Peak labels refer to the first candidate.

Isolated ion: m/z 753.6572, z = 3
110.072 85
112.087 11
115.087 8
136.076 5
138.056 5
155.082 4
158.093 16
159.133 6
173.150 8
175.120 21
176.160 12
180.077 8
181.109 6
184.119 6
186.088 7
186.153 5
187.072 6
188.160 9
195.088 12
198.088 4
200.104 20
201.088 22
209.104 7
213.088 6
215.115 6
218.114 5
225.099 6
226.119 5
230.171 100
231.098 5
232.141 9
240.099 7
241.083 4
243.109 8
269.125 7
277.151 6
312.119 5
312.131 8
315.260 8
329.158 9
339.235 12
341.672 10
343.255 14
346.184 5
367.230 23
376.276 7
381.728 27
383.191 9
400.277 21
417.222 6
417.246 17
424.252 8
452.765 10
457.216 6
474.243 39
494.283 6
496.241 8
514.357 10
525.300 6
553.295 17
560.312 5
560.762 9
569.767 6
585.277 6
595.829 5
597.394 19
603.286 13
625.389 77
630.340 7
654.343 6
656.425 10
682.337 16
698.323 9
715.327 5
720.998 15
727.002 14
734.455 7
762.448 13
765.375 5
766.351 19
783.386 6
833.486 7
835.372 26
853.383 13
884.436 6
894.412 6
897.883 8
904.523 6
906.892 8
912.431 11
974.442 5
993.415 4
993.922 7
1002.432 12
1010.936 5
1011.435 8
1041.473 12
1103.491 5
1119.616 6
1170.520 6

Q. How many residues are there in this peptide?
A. It has 17 residues.

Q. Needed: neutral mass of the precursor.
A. From (m/z − 1.00728) × 3 we get 2257.950 Da.

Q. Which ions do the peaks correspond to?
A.
- 175.120: y1
- 232.141: y2
- 346.184: y3
- 417.222: y4
- 474.243: y5
- 603.286: y6
- 766.351: y7
- 367.230: b1
- 184.119: b1^2+
- 424.252: b2
- 553.295: b3
- 277.151: b3^2+
- 682.337: b4
- 341.672: b4^2+
- 783.386: b5
- 912.431: b6
- 1041.473: b7
- 1170.520: b8
- 158.093: y1-17
- 215.115: y2-17
- 329.158: y3-17
- 457.216: y5-17
- 585.277: y6-18
- 835.372: y8-98
- 496.241: y9-98^2+
- 560.762: y10-98^2+
- 897.883: y16-98^2+
- 765.375: b5-18
- 383.191: b5-18^2+
- 894.412: b6-18
- 698.323: b10-98^2+
- 339.235: a1
- 525.300: a3
- 654.343: a4
- 884.436: a6
- 720.998: parent-98^3+
- 186.088: internal AN
- 187.072: internal GE
- 213.088: internal ET-18
- 231.098: internal ET
- 243.109: internal GAN
- 110.072: imm. H
- 112.087: imm. R-17
- 136.076: imm. Y
- 230.171: intact tag

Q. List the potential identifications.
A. [TMT6plex]-HGEETEEERS[Phospho]YEGANGR (99%)

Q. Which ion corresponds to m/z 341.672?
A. m/z 341.672 is labelled b4^2+, which refers to the first 4 residues (HGEE), charge 2+.

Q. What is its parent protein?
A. Secretogranin-1 (Chgb, P16014), residues 399 to 415.

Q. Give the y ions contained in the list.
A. y1, y2, y3, y4, y5, y6 and y7.